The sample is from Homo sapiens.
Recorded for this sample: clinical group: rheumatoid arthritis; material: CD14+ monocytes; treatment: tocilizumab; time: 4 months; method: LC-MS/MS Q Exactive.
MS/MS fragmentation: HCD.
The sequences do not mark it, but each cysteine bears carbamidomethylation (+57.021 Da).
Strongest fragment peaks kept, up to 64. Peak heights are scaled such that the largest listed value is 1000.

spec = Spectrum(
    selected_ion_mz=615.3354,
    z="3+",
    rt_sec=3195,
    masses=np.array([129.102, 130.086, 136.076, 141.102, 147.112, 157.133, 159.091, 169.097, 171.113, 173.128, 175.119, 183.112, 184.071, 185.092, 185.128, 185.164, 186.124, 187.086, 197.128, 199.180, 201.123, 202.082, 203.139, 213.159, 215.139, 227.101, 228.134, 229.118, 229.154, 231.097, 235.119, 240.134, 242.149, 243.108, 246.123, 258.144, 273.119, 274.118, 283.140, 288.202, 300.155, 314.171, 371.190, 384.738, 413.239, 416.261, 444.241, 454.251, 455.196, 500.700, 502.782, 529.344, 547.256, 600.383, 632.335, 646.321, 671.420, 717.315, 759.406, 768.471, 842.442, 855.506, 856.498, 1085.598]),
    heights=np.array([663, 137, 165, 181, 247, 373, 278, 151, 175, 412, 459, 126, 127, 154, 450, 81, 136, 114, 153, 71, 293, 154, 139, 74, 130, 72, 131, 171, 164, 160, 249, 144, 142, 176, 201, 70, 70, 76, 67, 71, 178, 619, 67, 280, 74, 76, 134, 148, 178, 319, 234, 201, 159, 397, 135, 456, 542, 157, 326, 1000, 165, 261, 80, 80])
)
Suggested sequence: KEASMVITESPAALQLR (prob. 0.99)
Mods: none
Precursor error: -1.6 ppm
Explained intensity: 34%
Measured neutral mass: 1842.984 Da
Annotated peaks:
y1	175.119
b2-H2O	240.134
b2	258.144
y2	288.202
y7++	384.738
y3	416.261
y4	529.344
b5	547.256
y5	600.383
b6	646.321
y6	671.420
b7	759.406
y7	768.471
b8-H2O	842.442
y8	855.506
y10	1085.598